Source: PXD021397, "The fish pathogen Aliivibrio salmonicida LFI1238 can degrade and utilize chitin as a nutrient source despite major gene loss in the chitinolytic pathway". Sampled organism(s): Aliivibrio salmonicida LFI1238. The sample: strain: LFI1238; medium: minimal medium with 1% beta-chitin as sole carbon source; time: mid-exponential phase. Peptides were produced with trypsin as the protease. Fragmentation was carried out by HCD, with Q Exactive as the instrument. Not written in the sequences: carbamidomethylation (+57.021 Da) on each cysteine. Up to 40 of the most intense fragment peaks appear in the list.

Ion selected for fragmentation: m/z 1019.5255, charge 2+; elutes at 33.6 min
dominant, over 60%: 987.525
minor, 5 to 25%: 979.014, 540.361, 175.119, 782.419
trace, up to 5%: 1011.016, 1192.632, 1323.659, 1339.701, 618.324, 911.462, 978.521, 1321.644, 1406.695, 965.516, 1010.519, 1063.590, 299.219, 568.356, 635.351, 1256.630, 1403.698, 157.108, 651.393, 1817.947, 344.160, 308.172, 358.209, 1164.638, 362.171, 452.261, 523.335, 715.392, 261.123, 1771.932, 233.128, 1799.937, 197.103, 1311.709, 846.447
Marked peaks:
* 175.119 = y1
* 635.351 = y5
* 782.419 = y6
* 911.462 = y7
* 1323.659 = y11
* 568.356 = b6
* 715.392 = b7
* 1256.630 = b12
* 1403.698 = b13
* 157.108 = y1-H2O
* 358.209 = y3-NH3
* 618.324 = y5-NH3
* 1406.695 = y12-CH4SO
* 1817.947 = y17-CH4SO
* 197.103 = b2-NH3
* 452.261 = b5-NH3
* 651.393 = b7-CH4SO
* 1063.590 = b11-CH4SO
* 1192.632 = b12-CH4SO
* 1339.701 = b13-CH4SO
* 1799.937 = b17-CH4SO
* 299.219 = a3
* 540.361 = a6
* 987.525 = prec-CH4SO²⁺
* 1010.519 = prec-H2O²⁺
* 1011.016 = prec-NH3²⁺
* 344.160 = internal PYT-H2O
* 362.171 = internal PYT
Match: RGIAAVM[+15.9949]PSVEEFPYTVR
Probability: 0.90
Precursor mass error: +0.5 ppm; Intensity explained: 86%; Backbone bonds with an ion: 6 of 17; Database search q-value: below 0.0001; Protein match: Polyribonucleotide nucleotidyltransferase (pnp, B6ENE6); Residues: 410-427; Species: Aliivibrio salmonicida; Observed mass: 2037.036 Da